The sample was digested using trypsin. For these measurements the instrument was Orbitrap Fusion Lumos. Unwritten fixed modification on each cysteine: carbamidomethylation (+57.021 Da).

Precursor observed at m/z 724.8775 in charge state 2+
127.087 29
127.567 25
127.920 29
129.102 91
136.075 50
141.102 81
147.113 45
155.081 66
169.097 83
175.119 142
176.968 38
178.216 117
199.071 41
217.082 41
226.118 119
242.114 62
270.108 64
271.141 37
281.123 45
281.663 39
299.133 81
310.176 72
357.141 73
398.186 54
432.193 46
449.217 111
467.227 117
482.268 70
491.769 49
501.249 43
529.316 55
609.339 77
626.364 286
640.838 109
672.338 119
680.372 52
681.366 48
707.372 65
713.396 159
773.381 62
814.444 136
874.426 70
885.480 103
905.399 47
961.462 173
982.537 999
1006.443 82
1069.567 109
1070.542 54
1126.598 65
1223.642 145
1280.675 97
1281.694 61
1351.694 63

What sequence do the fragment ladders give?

Precursor at m/z 724.8775 and 2+, hence neutral mass 1447.740 Da.

For the y series, read from the C-terminus and start from water plus a proton (19.018):
y1 175.119: +156.101 = R
y? 529.316: +354.197 = a stretch that the mass alone does not identify
y? 626.364: +97.048 = P
y? 713.396: +87.032 = S
y? 814.444: +101.048 = T
y? 885.480: +71.036 = A
y? 982.537: +97.057 = P
y? 1069.567: +87.030 = S
y? 1126.598: +57.031 = G
y? 1223.642: +97.044 = P
y? 1280.675: +57.033 = G
y? 1351.694: +71.019 = A
Subtract the last y ion from the whole peptide (MH+): 97.05 = P

Reading from the N-terminal end, the b series starts at a proton (1.007):
b2 169.097: +168.090 = possibly A + P (order not shown)
b3 226.118: +57.021 = G
b? 467.227: +241.109 = a stretch that the mass alone does not identify

So far the sequence reads PAGPGSPATSP{354.197}R, with masses in place of the unread parts.

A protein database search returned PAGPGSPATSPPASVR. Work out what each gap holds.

- PASV: calculated 354.190, observed 354.197
Calculated mass 1447.742 Da; observed 1447.740 Da.

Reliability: confident
Fragment ions: 175.12 [y1 +R], 529.32 [y5], 626.36 [y6 +P], 713.40 [y7 +S], 814.44 [y8 +T], 885.48 [y9 +A], 982.54 [y10 +P], 491.77 [y10²⁺], 1069.57 [y11 +S], 1126.60 [y12 +G], 1223.64 [y13 +P], 1280.68 [y14 +G], 640.84 [y14²⁺], 1351.69 [y15 +A], 169.10 [b2 +PA], 226.12 [b3 +G], 467.23 [b6 +PGS], 609.34 [y6-NH3], 449.22 [b6-H2O], 1070.54 [b13-H2O], 141.10 [a2], 127.09 [GP-CO internal], 155.08 [GP internal], 242.11 [PGS internal], 299.13 [GPGS internal]